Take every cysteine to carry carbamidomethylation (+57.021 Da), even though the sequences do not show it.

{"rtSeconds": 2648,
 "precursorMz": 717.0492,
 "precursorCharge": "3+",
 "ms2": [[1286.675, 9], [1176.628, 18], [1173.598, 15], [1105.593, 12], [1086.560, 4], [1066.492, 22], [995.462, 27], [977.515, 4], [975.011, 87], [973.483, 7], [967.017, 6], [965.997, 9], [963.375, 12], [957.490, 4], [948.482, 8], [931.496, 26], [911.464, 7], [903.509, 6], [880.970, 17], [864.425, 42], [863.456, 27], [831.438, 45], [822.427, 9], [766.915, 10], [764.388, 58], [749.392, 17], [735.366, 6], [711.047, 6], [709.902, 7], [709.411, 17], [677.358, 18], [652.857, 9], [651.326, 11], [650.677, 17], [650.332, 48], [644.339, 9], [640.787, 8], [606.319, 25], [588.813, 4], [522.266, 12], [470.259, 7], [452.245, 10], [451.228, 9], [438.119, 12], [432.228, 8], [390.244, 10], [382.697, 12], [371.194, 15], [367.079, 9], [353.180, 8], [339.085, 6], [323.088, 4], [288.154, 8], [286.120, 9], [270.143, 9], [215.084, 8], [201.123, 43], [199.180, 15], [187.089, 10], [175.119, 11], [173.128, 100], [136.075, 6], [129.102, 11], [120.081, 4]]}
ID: SLSTVEDLKAEIVSASESRK
Chance of being right: 99%
Mass error: -0.8 ppm | Protein's organism: Homo sapiens | Observed mass: 2148.126 Da
Peak identities: 390.244 (y3+) | 606.319 (y5+) | 677.358 (y6+) | 764.388 (y7+) | 382.697 (y7++) | 863.456 (y8+) | 432.228 (y8++) | 1176.628 (y11+) | 588.813 (y11++) | 652.857 (y12++) | 766.915 (y14++) | 831.438 (y15++) | 880.970 (y16++) | 931.496 (y17++) | 975.011 (y18++) | 201.123 (b2+) | 288.154 (b3+) | 1173.598 (b11+) | 1286.675 (b12+) | 129.102 (y1-H2O+) | 822.427 (y15-H2O++) | 965.997 (y18-H2O++) | 270.143 (b3-H2O+) | 371.194 (b4-H2O+) | 470.259 (b5-H2O+) | 173.128 (a2+) | 711.047 (precursor-H2O+++)

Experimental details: The sample originates from Homo sapiens. Protease used: trypsin. Fragmentation: HCD.